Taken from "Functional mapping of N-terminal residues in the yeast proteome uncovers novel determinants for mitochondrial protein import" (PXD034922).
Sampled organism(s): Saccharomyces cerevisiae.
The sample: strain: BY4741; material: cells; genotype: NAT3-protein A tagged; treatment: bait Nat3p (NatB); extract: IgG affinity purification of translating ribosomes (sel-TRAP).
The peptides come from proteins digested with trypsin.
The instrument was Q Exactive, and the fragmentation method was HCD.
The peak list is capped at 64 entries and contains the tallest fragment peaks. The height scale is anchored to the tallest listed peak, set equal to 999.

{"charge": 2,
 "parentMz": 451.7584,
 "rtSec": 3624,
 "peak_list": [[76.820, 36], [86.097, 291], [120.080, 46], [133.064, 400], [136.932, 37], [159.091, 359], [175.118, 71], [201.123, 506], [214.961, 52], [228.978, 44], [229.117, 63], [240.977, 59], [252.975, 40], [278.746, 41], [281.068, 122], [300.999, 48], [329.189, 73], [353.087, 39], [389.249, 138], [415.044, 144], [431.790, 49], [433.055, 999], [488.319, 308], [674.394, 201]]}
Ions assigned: y1 +R (175.118), y3 +TL (389.249), y4 +V (488.319), y5 +W (674.394), b2 +DL (229.117), y5-17^2+ (329.189), a2 (201.123), imm(L/I) (86.097), imm(W) (159.091)
Assignment: DLWVTLR [0.98]
Mods: none; Theoretical neutral mass: 901.5022 Da; Mass error: +0.1 ppm; Share of listed intensity explained: 48%; Backbone bonds with an ion: 4 of 6; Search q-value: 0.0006; Organism: Saccharomyces cerevisiae; Measured neutral mass: 901.502 Da; Residues the ladder does not order: D1-L2, T5-L6